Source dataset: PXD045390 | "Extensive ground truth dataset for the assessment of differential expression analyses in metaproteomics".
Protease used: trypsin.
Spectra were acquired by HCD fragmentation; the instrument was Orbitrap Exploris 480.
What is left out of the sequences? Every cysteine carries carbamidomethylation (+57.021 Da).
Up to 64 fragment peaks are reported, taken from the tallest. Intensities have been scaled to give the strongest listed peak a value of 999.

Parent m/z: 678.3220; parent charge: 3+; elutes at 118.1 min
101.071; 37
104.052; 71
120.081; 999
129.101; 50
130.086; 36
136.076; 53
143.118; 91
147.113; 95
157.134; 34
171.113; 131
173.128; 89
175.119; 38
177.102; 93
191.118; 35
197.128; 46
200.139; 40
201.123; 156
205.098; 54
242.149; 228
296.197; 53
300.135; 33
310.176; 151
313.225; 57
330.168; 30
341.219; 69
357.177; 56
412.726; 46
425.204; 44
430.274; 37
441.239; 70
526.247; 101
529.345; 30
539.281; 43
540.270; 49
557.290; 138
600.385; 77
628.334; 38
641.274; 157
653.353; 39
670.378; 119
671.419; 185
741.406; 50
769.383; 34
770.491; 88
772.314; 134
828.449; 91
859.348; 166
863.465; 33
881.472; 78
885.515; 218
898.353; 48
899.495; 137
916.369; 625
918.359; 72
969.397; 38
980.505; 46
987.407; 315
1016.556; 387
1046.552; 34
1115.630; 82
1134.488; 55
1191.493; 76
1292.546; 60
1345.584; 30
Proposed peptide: ISLENIATGFAGSMDTDYK
Confidence: high, 99%
PTMs: none
Chemical formula: C88H137N21O32S
Calculated mass: 2031.9459 Da
Mass error: -0.9 ppm
Share of listed intensity explained: 65%
Backbone bonds with an ion: 15 of 18
Stretches of unproven order: I1-S2, L3-N5
Explained peaks: 104.05 [M immonium], 120.08 [F immonium], 129.10 [y1-H2O], 130.09 [y1-NH3], 136.08 [Y immonium], 147.11 [y1], 173.13 [a2], 177.10 [GF-CO internal], 201.12 [b2], 205.10 [GF internal], 296.20 [b3-H2O], 310.18 [y2], 357.18 [LEN internal], 425.20 [y3], 526.25 [y4], 539.28 [b5-H2O], 540.27 [b5-NH3], 557.29 [b5], 641.27 [y5], 653.35 [b6-NH3], 670.38 [b6], 741.41 [b7], 772.31 [y6], 859.35 [y7], 881.47 [b9-H2O], 898.35 [y8-H2O], 899.50 [b9], 916.37 [y8], 969.40 [y9-H2O], 987.41 [y9], 1046.55 [b10], 1134.49 [y10], 1191.49 [y11], 1292.55 [y12], 1345.58 [y13-H2O]
Probably mixed in: GLAVMDVAAVALAR (2+), giving 171.11 [b2], 175.12 [y1], 242.15 [b3], 341.22 [b4], 430.27 [y4], 529.35 [y5], 600.39 [y6], 671.42 [y7], 770.49 [y8], 885.52 [y9], 1016.56 [y10]